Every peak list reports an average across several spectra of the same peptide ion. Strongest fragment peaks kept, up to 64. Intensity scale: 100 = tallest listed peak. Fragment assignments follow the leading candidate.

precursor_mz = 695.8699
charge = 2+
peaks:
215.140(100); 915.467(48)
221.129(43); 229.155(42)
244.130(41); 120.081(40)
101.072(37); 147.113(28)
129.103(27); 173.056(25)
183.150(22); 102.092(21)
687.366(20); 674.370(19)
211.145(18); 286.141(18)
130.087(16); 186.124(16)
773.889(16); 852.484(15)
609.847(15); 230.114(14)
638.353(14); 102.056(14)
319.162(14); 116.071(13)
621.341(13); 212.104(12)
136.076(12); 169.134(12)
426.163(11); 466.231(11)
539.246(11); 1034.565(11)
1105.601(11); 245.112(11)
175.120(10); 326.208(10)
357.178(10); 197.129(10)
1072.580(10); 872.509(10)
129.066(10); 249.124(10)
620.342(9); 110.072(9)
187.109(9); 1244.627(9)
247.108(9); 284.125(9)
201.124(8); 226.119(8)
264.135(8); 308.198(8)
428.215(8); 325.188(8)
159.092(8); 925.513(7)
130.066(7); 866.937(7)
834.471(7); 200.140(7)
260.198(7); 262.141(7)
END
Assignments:
147.113: y(1)
262.141: y(2)
319.162: y(3)
466.231: y(4)
1034.565: y(9)
1105.601: y(10)
609.847: y(11)++
173.056: b(1)
286.141: b(2)
357.178: b(3)
428.215: b(4)
925.513: b(8)
1072.580: b(9)
1244.627: b(11)
129.103: y(1)-H2O
130.087: y(1)-NH3
244.130: y(2)-H2O
245.112: y(2)-NH3
102.056: imm E
120.081: imm F
Assignment: [Carbamyl]-ELAAIREVFGDK (confidence 99%)
Chemical formula: C61H99N17O20; Calculated monoisotopic mass: 1389.7252 Da; Bonds covered: 8 of 11; From protein: 3-oxoacyl-[acyl-carrier-protein] synthase 1 (fabB, P0A953); Position in protein: 309-320; Taxon: Escherichia coli; Order not fixed by the main ion series: I5-V8

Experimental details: The sample derives from Escherichia coli. MS2 fragmentation method: HCD.